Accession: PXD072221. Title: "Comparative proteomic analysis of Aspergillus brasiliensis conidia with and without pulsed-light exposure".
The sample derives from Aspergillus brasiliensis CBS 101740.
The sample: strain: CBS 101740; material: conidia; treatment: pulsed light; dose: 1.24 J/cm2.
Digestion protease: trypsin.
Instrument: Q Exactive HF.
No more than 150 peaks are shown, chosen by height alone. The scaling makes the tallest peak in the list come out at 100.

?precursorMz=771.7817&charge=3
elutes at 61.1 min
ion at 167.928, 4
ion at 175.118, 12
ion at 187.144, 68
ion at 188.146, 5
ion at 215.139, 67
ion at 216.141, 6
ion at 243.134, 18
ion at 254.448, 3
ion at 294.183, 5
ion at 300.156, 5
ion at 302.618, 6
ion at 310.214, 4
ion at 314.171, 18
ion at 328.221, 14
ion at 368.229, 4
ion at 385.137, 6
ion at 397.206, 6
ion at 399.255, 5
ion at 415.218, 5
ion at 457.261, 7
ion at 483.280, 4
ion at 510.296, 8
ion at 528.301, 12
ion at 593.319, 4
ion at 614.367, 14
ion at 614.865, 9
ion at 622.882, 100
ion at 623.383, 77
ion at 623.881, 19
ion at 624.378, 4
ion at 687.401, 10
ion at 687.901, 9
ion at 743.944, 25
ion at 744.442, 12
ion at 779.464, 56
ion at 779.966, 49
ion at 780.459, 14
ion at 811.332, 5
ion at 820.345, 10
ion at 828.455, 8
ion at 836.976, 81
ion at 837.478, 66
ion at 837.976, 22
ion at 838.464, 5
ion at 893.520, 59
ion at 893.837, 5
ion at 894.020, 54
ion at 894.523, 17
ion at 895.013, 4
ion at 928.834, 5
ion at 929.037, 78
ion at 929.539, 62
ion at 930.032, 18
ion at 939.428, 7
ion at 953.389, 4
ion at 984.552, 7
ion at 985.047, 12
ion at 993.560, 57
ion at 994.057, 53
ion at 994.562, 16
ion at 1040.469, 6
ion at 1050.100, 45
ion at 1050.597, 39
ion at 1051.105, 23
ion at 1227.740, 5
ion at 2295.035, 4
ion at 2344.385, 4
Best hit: TLLEAIDAIEPPVRPANKPLR - high, 99%
PTMs: none
Explained intensity: 91%
Species: Aspergillus brasiliensis
Assigned peaks:
| m/z | ion |
|---|---|
| 175.118 | y1 |
| 187.144 | a2 |
| 188.146 | a2 isotope |
| 215.139 | b2 |
| 216.141 | b2 isotope |
| 243.134 | internal LE |
| 294.183 | internal PPV |
| 300.156 | internal AID |
| 310.214 | b3-H2O |
| 314.171 | internal LEA |
| 328.221 | b3 |
| 368.229 | y3-NH3 |
| 457.261 | b4 |
| 510.296 | b5-H2O |
| 528.301 | b5 |
| 614.367 | y11-NH3^2+ |
| 614.865 | y11-NH3^2+ isotope |
| 622.882 | y11^2+ |
| 623.383 | y11^2+ isotope |
| 623.881 | y11^2+ 2nd isotope |
| 624.378 | y11^2+ 3rd isotope |
| 687.401 | y12^2+ |
| 687.901 | y12^2+ isotope |
| 743.944 | y13^2+ |
| 744.442 | y13^2+ isotope |
| 779.464 | y14^2+ |
| 779.966 | y14^2+ isotope |
| 828.455 | y15-NH3^2+ |
| 836.976 | y15^2+ |
| 837.478 | y15^2+ isotope |
| 837.976 | y15^2+ 2nd isotope |
| 893.520 | y16^2+ |
| 894.020 | y16^2+ isotope |
| 894.523 | y16^2+ 2nd isotope |
| 929.037 | y17^2+ |
| 929.539 | y17^2+ isotope |
| 984.552 | y18-H2O^2+ |
| 985.047 | y18-NH3^2+ |
| 993.560 | y18^2+ |
| 994.057 | y18^2+ isotope |
| 994.562 | y18^2+ 2nd isotope |
| 1050.100 | y19^2+ |
| 1050.597 | y19^2+ isotope |
| 1051.105 | y19^2+ 2nd isotope |
| 1227.740 | y11-NH3 |